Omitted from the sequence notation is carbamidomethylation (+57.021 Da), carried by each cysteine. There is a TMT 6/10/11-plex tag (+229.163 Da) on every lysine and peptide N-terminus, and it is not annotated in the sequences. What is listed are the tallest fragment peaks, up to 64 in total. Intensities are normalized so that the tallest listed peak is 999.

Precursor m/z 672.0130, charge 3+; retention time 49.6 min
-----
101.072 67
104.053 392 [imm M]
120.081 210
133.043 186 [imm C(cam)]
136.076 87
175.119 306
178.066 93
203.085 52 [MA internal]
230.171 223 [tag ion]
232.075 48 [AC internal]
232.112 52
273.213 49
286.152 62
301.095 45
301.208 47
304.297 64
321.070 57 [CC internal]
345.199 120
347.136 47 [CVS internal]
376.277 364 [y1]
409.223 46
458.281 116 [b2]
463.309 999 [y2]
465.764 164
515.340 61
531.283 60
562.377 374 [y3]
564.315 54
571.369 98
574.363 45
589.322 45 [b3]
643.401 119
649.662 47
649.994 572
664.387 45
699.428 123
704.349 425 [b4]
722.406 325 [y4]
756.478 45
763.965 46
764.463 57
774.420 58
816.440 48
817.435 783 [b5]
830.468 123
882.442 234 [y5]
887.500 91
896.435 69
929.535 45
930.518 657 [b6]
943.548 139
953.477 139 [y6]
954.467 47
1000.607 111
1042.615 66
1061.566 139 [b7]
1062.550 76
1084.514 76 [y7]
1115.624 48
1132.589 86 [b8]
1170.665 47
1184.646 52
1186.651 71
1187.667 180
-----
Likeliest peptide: EVMDLIMACCVSK
Match confidence: 99%
Runners-up: none
Elemental formula: C79[13C]8H150N18[15N]2O25S4; Calculated mass: 2013.0173 Da; Precursor error: -0.1 ppm; Matched intensity: 59%; Bonds covered: 11 of 12; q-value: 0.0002; Protein's organism: Rattus norvegicus
Likely also present: DLIQMLVQR (2+), giving y1 at 175.119, b3 at 571.369, b4 at 699.428, b5 at 830.468, b6 at 943.548, b7 at 1042.615

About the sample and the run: Material from Rattus norvegicus was analysed. Sample details: material: adenohypophysis; multiplexed conditions: negative control and GnRH (gonadorelin) treated. The protein sample was treated with trypsin for digestion. Instrument: Q Exactive HF (fragmentation by HCD).